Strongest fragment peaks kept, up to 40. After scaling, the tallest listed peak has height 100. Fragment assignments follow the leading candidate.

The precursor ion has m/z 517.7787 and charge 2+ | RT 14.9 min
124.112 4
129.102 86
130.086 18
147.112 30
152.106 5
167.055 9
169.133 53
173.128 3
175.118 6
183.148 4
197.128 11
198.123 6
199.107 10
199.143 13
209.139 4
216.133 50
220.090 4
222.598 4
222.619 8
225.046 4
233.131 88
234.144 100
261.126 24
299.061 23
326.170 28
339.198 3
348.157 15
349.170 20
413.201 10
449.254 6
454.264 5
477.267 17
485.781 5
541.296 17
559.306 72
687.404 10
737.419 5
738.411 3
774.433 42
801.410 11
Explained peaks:
147.112	y1
234.144	y2
349.170	y3
559.306	y5
687.404	y6
774.433	y7
261.126	b2
348.157	b3
801.410	b7
129.102	y1-H2O
130.086	y1-NH3
216.133	y2-H2O
541.296	y5-H2O
197.128	b2-CH4SO
737.419	b7-CH4SO
233.131	a2
485.781	precursor-CH4SO++
326.170	internal-PID
413.201	internal-PIDS
454.264	internal-KPID
ID: M[Oxidation]ISKPIDSK
Assignment confidence: 0.99
Mods: oxidation on M1
Formula: C44H79N11O15S
Theoretical neutral mass: 1033.5478 Da
Mass error: -4.8 ppm
Explained intensity: 78%
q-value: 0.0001
Protein match: Structural maintenance of chromosomes flexible hinge domain-containing protein 1 (Smchd1, Q6P5D8)
Location: 252-260
Taxon: Mus musculus
Measured neutral mass: 1033.543 Da

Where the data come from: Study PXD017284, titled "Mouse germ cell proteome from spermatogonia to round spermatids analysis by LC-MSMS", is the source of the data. Sample species: Mus musculus. Experimental condition: material: male germ cells; fraction: fraction 3. Digestion of the proteins employed trypsin. Instrument and fragmentation method: Q Exactive HF, HCD.